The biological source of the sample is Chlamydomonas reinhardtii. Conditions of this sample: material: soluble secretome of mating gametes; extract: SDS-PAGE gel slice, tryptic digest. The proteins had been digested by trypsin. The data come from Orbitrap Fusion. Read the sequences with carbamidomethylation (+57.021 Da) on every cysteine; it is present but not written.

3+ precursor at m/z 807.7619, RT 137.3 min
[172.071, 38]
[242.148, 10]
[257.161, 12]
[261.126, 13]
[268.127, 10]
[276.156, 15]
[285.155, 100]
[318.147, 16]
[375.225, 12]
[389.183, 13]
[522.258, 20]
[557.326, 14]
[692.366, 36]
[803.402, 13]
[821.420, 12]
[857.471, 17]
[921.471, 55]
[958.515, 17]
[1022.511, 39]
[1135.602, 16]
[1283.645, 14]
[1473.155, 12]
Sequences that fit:
* NGLLNSVSIAGIM(ox)LTTQAVM(ox)VEK, fairly high
Formula: C103H181N27O35S2
Calculated mass: 2420.2655 Da
Intensity explained: 92%
Cleavages seen: 9 of 22
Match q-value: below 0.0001
Neutral mass: 2420.264 Da
Order not shown by the fragments: N1-G2, L4-M13, T16-Q17, A18-V19, E22-K23
What each peak is:
[172.071, 38] <b2>
[242.148, 10] <int. IAG>
[257.161, 12] <a3>
[261.126, 13] <int. IM(ox)>
[268.127, 10] <b3-NH3>
[276.156, 15] <y2>
[285.155, 100] <b3>
[318.147, 16] <int. GIM(ox)>
[375.225, 12] <y3>
[389.183, 13] <int. AGIM(ox)>
[522.258, 20] <y4>
[557.326, 14] <y5-CH4SO>
[692.366, 36] <y6>
[803.402, 13] <y7-NH3>
[821.420, 12] <?>
[857.471, 17] <y8-CH4SO>
[921.471, 55] <y8>
[958.515, 17] <y9-CH4SO>
[1022.511, 39] <y9>
[1135.602, 16] <y10>
[1283.645, 14] <?>
[1473.155, 12] <?>